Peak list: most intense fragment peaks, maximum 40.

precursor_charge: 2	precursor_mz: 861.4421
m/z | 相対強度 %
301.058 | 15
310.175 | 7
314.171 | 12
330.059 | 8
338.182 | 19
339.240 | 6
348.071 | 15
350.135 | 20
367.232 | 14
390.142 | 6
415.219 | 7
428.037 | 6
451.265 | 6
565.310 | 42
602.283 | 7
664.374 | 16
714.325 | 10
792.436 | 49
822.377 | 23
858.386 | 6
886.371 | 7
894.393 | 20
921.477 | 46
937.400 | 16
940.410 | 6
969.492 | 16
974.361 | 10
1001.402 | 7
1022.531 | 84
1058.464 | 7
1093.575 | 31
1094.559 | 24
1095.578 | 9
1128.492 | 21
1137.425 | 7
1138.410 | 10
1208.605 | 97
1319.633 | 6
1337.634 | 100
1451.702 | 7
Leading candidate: VATLEDATEQVNLYR (high, 99%)
Formula: C74H120N20O27 | Theoretical neutral mass: 1720.8632 Da | Error: +3.8 ppm | Backbone bonds with an ion: 10 of 14 | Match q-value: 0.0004 | Measured neutral mass: 1720.870 Da | Stretches of unproven order: V1-L4, Y14-R15
Fragment ions:
338.182,y2
367.232,b4-H2O
415.219,int(ATLE)
451.265,y3
565.310,y4
664.374,y5
792.436,y6
921.477,y7
1022.531,y8
1093.575,y9
1208.605,y10
1319.633,y11-H2O
1337.634,y11

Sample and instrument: Protein digestion was performed with trypsin.